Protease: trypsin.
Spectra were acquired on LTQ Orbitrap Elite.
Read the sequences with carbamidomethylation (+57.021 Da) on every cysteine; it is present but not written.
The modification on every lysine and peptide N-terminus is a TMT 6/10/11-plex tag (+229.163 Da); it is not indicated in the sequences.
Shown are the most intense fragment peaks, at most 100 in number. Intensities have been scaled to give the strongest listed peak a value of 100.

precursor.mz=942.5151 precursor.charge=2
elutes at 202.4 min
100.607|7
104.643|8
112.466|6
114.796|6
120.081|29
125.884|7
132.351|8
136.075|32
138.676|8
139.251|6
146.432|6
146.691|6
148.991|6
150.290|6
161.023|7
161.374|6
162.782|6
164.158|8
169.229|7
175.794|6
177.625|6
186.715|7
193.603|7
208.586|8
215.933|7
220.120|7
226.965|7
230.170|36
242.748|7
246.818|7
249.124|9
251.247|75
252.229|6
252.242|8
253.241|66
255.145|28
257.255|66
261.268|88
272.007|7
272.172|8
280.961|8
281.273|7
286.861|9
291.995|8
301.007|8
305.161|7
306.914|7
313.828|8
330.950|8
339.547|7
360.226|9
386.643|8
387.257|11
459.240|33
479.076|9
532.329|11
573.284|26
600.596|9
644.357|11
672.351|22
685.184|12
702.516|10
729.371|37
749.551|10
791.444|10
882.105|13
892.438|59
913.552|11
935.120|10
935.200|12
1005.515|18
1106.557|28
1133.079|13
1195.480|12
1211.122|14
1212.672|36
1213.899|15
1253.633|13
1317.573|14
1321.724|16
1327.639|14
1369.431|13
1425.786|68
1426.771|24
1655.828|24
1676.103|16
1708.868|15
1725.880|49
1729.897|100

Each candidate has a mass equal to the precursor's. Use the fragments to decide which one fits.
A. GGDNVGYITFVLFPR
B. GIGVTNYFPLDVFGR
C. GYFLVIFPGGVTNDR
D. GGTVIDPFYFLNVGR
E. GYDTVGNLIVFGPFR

Choose A, GGDNVGYITFVLFPR.

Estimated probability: 99%
Peak labels: 272.172 (y2) | 532.329 (y4) | 1212.672 (y10) | 1425.786 (y12) | 459.240 (b3) | 573.284 (b4) | 672.351 (b5) | 729.371 (b6) | 892.438 (b7) | 1005.515 (b8) | 1106.557 (b9) | 1253.633 (b10) | 255.145 (y2-NH3) | 644.357 (a5) | 360.226 (int FVL) | 120.081 (imm(F)) | 136.075 (imm(Y)) | 230.170 (whole tag)